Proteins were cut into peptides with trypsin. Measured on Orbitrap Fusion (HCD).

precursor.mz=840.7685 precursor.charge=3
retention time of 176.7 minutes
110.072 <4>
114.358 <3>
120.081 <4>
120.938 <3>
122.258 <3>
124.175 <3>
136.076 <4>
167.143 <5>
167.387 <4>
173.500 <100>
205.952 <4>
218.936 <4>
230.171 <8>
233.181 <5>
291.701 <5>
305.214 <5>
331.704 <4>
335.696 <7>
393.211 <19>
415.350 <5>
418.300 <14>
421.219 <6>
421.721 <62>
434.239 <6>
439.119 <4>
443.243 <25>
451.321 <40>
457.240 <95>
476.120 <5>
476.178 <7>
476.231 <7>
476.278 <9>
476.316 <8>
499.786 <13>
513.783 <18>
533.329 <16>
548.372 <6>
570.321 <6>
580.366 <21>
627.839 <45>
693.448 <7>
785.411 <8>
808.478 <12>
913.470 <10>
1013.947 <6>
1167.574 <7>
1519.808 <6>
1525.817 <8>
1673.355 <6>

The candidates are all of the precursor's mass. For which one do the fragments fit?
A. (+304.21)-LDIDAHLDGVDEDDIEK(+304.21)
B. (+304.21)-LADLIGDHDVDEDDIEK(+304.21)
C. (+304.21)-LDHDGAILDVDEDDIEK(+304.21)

The answer is C, (+304.21)-LDHDGAILDVDEDDIEK(+304.21).

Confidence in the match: high
Peak identities: immonium H = 110.07, cleaved tag = 305.21, b3 2+ = 335.70, b4 2+ = 393.21, b1 = 418.30, b5 2+ = 421.72, y1 = 451.32, b6 2+ = 457.24, b7 2+ = 513.78, b2 = 533.33, b8 2+ = 570.32, y2 = 580.37, b9 2+ = 627.84, y3 = 693.45, b4 = 785.41, y4 = 808.48, b6 = 913.47, y7 = 1167.57